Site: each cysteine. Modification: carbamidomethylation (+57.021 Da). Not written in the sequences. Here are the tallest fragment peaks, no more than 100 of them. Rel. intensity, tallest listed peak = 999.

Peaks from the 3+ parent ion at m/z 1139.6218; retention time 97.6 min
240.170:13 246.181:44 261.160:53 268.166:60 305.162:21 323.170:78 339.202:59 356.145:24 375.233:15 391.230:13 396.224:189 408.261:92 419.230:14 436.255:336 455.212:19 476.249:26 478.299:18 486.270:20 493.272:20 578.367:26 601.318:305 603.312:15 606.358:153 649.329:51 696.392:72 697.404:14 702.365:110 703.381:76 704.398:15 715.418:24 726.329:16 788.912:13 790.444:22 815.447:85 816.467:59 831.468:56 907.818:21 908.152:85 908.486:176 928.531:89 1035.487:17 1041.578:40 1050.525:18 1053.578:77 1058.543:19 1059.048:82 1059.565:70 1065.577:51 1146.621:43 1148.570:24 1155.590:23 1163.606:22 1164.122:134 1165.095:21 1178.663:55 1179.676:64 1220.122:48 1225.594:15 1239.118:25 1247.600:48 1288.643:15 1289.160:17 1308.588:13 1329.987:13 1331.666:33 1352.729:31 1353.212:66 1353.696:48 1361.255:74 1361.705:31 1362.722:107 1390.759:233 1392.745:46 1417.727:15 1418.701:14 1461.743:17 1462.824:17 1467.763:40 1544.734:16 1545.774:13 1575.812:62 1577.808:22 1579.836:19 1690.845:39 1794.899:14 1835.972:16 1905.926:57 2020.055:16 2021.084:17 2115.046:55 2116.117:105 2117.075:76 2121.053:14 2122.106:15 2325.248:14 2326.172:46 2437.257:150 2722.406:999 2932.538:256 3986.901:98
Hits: {"FLPQPIPGIQPLPLSQDNAPDLHLLTPEEVK": "99%"}
Chemical formula: C158H250N38O46 | Protein: Transcriptional adapter 2 (SMACR_01149, A0A8S8ZQN7) | Taxon: Sordaria macrospora | Observed mass: 3415.844 Da | Order taken from the database: F1-L2, P3-Q4, P5-Q10, P11-L12, P13-L14, S15-Q16, N18-A19, P20-D21, P27-E29, V30-K31
Matched peaks: y2 = 246.181, y5 = 601.318, y6 = 702.365, y7 = 815.447, y8 = 928.531, y9 = 1065.577, y10 = 1178.663, y12 = 1390.759, y14 = 1575.812, y15 = 1690.845, y17 = 1905.926, y19 = 2116.117, y19++ = 1058.543, y21++ = 1163.606, b2 = 261.160, b4 = 486.270, y22-NH3 = 2437.257, y25-NH3++ = 1352.729, b29-NH3++ = 1577.808, int IPG = 268.166, int PQP = 323.170, int LPQ = 339.202, int PEE = 356.145, int PGIQ = 396.224, int LPQP = 436.255, int PEEV = 455.212, int PIPGI = 478.299, int PGIQP = 493.272, int PIPGIQ = 606.358, y10 M+1 = 1179.676

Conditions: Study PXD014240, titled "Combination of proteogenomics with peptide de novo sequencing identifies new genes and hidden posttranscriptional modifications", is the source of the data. Taxon: Sordaria macrospora. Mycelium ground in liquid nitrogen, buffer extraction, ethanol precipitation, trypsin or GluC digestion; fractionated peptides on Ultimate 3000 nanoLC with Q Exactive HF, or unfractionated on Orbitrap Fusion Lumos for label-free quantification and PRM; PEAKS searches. Experimental condition: strain: R19027 (wild type); genotype: wild type; genome: PRJNA391581; material: mycelium; time: 7 days; medium: BMM liquid medium; method: trypsin digestion, pH 8. Digested with trypsin.